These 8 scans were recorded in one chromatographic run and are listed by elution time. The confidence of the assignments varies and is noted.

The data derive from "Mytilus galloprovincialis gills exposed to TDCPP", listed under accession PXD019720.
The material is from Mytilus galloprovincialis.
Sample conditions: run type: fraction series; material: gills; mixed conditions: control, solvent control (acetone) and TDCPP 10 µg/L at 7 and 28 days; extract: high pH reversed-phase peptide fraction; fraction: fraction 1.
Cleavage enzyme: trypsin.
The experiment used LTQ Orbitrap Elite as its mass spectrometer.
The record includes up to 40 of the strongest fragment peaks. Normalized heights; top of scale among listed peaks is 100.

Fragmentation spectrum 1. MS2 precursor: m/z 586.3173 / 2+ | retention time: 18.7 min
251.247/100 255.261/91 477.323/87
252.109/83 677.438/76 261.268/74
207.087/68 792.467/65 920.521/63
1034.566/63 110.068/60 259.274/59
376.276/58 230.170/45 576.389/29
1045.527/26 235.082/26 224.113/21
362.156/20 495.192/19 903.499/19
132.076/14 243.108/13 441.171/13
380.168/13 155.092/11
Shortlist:
1. HNQDTVTK[+229.1629]: secure, 99%
Fragment matches: 110.068 = Imm-H, 224.113 = a2, 230.170 = tag ion, 235.082 = b2-NH3, 243.108 = internal-NQ, 252.109 = b2, 362.156 = b3-H2O, 376.276 = y1, 380.168 = b3, 477.323 = y2, 495.192 = b4, 576.389 = y3, 677.438 = y4, 792.467 = y5, 903.499 = y6-NH3, 920.521 = y6, 1034.566 = y7

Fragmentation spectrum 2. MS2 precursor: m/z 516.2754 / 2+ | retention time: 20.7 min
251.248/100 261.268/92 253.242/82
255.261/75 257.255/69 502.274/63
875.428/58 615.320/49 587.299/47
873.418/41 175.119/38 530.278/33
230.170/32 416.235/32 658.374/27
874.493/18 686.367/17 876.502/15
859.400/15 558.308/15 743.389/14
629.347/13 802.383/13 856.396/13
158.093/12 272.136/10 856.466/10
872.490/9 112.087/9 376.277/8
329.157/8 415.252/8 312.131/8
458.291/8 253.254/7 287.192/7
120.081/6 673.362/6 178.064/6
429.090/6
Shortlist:
1. [+229.1629]-GQN[+0.9840]GVGNR: secure, 98%
Fragment matches: 112.087 = Imm-R-NH3, 158.093 = y1-NH3, 175.119 = y1, 230.170 = tag ion, 272.136 = y2-NH3, 287.192 = b1, 329.157 = y3-NH3, 415.252 = b2, 502.274 = y5, 530.278 = b3, 587.299 = b4, 658.374 = a5, 686.367 = b5, 743.389 = b6

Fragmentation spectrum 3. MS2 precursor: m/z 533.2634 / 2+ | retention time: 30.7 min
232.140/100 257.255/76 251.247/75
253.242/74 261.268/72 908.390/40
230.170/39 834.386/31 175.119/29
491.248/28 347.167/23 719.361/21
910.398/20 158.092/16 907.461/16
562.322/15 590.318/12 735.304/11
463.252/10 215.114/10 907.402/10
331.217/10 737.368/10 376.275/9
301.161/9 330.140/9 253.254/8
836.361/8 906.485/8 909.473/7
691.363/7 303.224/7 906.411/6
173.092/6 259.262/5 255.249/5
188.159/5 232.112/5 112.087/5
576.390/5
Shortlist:
1. [+229.1629]-TC[+57.0215]VEN[+0.9840]GR: secure, 99%
Fragment matches: 112.087 = Imm-R-NH3, 158.092 = y1-NH3, 175.119 = y1, 215.114 = y2-NH3, 230.170 = tag ion, 232.140 = y2, 303.224 = a1, 330.140 = y3-NH3, 331.217 = b1, 347.167 = y3, 463.252 = a2, 491.248 = b2, 562.322 = a3, 590.318 = b3, 691.363 = a4, 719.361 = b4, 735.304 = y6, 834.386 = b5

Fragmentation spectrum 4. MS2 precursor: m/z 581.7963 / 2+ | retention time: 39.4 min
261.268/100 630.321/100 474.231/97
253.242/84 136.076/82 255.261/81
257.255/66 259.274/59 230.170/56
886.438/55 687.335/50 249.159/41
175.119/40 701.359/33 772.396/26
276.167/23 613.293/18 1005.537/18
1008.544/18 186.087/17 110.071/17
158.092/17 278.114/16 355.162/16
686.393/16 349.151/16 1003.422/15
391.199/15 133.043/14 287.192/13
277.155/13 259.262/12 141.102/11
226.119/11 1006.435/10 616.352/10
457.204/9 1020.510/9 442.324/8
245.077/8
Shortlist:
1. LYNAAPGAETR: secure, 99%
Fragment matches: 136.076 = Imm-Y, 158.092 = y1-NH3, 175.119 = y1, 226.119 = internal-APG, 249.159 = a2, 276.167 = y2, 277.155 = b2, 349.151 = internal-YNA, 355.162 = internal-PGAE, 391.199 = b3, 613.293 = b6-NH3, 630.321 = b6, 701.359 = y7, 772.396 = y8, 886.438 = y9

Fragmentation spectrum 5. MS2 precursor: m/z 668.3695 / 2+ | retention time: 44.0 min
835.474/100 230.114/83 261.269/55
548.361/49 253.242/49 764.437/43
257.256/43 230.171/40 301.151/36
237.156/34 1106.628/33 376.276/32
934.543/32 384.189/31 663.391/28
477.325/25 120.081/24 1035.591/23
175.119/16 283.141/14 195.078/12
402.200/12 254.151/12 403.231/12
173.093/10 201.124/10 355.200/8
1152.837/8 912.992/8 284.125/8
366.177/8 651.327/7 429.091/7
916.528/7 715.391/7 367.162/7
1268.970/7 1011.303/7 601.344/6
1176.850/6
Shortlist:
1. TQATVATDATK[+229.1629]: secure, 99%
Fragment matches: 173.093 = internal-AT, 201.124 = internal-TV, 230.114 = b2, 230.171 = tag ion, 283.141 = b3-H2O, 284.125 = b3-NH3, 301.151 = b3, 376.276 = y1, 384.189 = b4-H2O, 402.200 = b4, 477.325 = y2, 548.361 = y3, 663.391 = y4, 764.437 = y5, 835.474 = y6, 916.528 = y7-H2O, 934.543 = y7, 1035.591 = y8, 1106.628 = y9

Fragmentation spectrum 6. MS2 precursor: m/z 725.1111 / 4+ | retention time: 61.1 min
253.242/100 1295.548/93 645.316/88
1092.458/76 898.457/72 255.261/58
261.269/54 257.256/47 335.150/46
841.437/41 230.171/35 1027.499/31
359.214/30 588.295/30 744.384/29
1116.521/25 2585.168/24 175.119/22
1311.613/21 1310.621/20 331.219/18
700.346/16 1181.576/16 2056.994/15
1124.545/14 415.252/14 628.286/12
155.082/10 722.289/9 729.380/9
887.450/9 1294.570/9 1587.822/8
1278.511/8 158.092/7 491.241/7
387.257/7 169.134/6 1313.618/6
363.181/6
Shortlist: unidentified

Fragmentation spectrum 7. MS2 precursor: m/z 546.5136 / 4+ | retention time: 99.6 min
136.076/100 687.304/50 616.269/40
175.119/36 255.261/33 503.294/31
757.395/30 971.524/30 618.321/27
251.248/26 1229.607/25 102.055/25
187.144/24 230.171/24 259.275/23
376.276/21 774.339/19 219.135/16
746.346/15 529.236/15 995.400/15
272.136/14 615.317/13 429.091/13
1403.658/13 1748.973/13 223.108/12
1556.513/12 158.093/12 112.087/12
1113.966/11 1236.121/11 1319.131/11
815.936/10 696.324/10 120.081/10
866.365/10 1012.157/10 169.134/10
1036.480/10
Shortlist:
1. ASQREDSYEETIRDLTNR: probable, 90%
Fragment matches: 102.055 = Imm-E, 112.087 = Imm-R-NH3, 136.076 = Imm-Y, 158.093 = y1-NH3, 175.119 = y1, 272.136 = y2-NH3, 503.294 = y4, 529.236 = internal-QRED, 618.321 = y5, 687.304 = b6, 746.346 = a7, 757.395 = y6-NH3, 774.339 = b7, 971.524 = y8-NH3, 1229.607 = y10-NH3

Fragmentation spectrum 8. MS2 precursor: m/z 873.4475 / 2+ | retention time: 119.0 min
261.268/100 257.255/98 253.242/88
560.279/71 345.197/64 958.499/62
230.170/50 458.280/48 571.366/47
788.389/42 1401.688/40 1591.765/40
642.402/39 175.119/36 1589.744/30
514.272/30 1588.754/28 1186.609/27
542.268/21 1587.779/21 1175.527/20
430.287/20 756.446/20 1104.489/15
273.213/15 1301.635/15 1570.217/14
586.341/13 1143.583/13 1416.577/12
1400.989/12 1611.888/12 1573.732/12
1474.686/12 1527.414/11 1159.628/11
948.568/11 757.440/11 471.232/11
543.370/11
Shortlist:
1. [+229.1629]-DLLANSDIDN[+0.9840]GNVR: probable, 95%
Fragment matches: 175.119 = y1, 230.170 = tag ion, 345.197 = b1, 430.287 = a2, 458.280 = b2, 543.370 = a3, 560.279 = y5, 571.366 = b3, 642.402 = b4, 756.446 = b5, 788.389 = y7, 958.499 = b7, 1104.489 = y10, 1175.527 = y11, 1186.609 = b9, 1301.635 = b10, 1401.688 = y13